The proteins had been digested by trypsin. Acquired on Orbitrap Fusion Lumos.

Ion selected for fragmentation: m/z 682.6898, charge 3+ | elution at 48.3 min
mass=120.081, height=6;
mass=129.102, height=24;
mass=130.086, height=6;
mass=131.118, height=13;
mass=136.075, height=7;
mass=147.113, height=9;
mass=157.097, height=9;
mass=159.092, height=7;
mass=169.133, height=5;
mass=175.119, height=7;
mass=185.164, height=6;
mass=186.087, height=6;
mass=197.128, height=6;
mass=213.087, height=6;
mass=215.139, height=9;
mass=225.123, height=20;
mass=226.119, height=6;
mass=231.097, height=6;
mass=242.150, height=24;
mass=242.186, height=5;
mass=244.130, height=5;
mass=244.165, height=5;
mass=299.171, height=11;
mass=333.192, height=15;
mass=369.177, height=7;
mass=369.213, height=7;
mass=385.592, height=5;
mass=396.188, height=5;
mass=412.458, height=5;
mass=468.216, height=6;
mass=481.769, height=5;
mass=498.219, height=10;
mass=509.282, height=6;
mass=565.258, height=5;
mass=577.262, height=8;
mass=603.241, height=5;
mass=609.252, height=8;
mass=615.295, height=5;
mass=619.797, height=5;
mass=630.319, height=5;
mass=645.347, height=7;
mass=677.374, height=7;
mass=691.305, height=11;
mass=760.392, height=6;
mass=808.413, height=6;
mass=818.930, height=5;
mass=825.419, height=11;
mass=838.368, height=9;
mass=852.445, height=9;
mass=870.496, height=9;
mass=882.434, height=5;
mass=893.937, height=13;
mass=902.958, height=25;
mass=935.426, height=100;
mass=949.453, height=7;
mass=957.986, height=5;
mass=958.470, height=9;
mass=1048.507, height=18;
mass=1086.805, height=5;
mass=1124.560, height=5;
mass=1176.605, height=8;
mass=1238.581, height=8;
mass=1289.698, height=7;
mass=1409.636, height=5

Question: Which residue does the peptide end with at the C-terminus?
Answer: It is lysine (K).

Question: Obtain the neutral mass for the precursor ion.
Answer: With 1.00728 as the proton mass, (m/z − 1.00728) × 3 = 2045.048 Da.

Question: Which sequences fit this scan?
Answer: IQGVETELKIPFNDEWK (prob. 99%)

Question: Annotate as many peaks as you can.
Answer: [(120.081, "Imm-F"), (129.102, "y1-H2O"), (130.086, "y1-NH3"), (147.113, "y1"), (157.097, "internal GV"), (159.092, "Imm-W"), (186.087, "internal QG"), (213.087, "internal ET-H2O"), (225.123, "b2-NH3"), (231.097, "internal ET"), (242.150, "b2"), (242.186, "internal LK"), (299.171, "b3"), (333.192, "y2"), (468.216, "y7++"), (577.262, "y4"), (603.241, "internal PFNDE"), (645.347, "y10++"), (691.305, "y5"), (760.392, "y12++"), (838.368, "y6"), (852.445, "b8-H2O"), (902.958, "y15++"), (935.426, "y7"), (957.986, "y16-H2O++"), (958.470, "y16-NH3++"), (1048.507, "y8"), (1176.605, "y9"), (1289.698, "y10")]